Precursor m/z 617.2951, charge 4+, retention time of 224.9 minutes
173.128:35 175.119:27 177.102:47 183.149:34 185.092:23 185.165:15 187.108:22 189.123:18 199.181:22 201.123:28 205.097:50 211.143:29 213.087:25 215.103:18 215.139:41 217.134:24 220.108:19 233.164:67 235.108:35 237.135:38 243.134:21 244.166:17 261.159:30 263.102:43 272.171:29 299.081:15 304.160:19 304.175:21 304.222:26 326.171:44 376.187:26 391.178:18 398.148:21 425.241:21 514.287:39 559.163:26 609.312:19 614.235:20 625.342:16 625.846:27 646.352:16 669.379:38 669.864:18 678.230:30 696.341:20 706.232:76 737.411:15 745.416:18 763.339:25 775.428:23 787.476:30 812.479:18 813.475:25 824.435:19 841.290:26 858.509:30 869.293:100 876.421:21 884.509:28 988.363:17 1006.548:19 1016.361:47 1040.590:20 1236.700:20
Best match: VHC[+58.0055]C[+58.0055]FYFISPFGHGLKPLDVA
Reliability: 0.99
Modified residues: carboxymethylation on C3 and carboxymethylation on C4
Formula: C116H164N26O30S2
Monoisotopic mass: 2465.1548 Da
Mass error: -1.4 ppm
Share of listed intensity explained: 28%
Cleavages seen: 10 of 20
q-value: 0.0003
Cleavage: one end was not made by the enzyme
Order not fixed by the main ion series: V1-H2, I8-S9, P10-H13, G14-K16, P17-D19, V20-A21
Peak annotations:
189.123	y2
514.287	y5
812.479	y8
625.846	y12^2+
237.135	b2
398.148	b3
559.163	b4
706.232	b5
869.293	b6
1016.361	b7
988.363	a7
326.171	int PLD
425.241	int PLDV
609.312	int PFGHGL

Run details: Species in the dataset: Callithrix jacchus and Mus musculus. Experimental condition: health: normal; time: adult; extract: postsynaptic density fraction. Proteins were proteolysed with trypsin. Fragmentation by HCD; spectra measured on Q Exactive HF-X.